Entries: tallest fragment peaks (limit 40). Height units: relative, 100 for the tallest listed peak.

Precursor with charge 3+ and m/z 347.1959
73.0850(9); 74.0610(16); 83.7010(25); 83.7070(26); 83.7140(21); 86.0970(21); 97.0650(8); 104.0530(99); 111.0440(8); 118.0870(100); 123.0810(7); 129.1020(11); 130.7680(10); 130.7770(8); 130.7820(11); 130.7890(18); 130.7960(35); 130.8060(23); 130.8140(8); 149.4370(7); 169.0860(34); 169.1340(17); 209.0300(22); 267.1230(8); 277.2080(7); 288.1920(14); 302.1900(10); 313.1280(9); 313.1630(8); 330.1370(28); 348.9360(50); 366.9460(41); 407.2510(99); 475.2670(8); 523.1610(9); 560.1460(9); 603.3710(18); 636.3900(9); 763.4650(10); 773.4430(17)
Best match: RIHPVSTMV
Est. probability: 90%
Mods: none; Molecular formula: C45H78N14O12S; Calculated monoisotopic mass: 1038.5644 Da; Error: +1.4 ppm; Matched intensity: 42%; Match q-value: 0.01; Protein: L-lactate dehydrogenase B chain (LDHB, P07195); Taxon: Homo sapiens; Measured neutral mass: 1038.566 Da; Residues the ladder does not order: R1-H3, P4-V5, S6-M8
Fragment annotation:
y1 118.09
b3 407.25
imm. M 104.05
imm. L/I 86.10
b5 603.37
b7-H2O 773.44
imm. T 74.06
b5²⁺ 302.19

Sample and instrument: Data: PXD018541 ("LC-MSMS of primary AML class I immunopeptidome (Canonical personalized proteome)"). organism=Homo sapiens. Conditions of this sample: material: leukemic blasts; clinical group: acute myeloid leukemia; extract: MHC class I peptides. Enzyme field: none; sample not digested. Source instrument: Q Exactive HF.